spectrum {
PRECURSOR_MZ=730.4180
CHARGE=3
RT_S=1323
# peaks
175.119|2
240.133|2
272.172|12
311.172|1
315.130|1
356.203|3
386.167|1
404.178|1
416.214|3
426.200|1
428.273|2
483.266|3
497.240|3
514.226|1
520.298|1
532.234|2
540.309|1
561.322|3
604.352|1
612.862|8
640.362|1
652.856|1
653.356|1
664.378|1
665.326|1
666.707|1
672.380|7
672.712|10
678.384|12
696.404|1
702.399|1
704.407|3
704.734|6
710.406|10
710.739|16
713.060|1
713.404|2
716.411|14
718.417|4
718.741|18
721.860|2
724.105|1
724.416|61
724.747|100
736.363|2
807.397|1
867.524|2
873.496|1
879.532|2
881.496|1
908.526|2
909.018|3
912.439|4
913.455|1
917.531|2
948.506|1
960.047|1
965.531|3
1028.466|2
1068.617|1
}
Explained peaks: 175.119 y1+; 272.172 y2+; 428.273 y3+; 1068.617 y9+; 612.862 y10++; 917.531 y16++; 356.203 b3+; 965.531 b9+; 483.266 b9++; 561.322 b10++; 881.496 b16++; 710.406 y6-NH3+; 604.352 y10-NH3++; 908.526 y16-H2O++; 909.018 y16-NH3++; 948.506 b9-NH3+; 724.416 precursor-H2O+++; 724.747 precursor-NH3+++
Sequence: AQRPALRGDREVLVAERPR, probability 0.90
Molecular formula: C92H161N35O27
Intensity explained: 60%
Backbone bonds with an ion: 6 of 18
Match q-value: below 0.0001
From protein: Molecular chaperone Hsp18 (Small heat shock protein) (Hsp18, Q0RIJ5)
Location: 69-87
Residues whose order the peaks leave open: A1-R3, P4-D9, E11-E16

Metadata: Biological source: Frankia alni ACN14a. Experimental condition: strain: ACN14a. The proteins were cleaved with trypsin. Acquisition instrument: Q Exactive.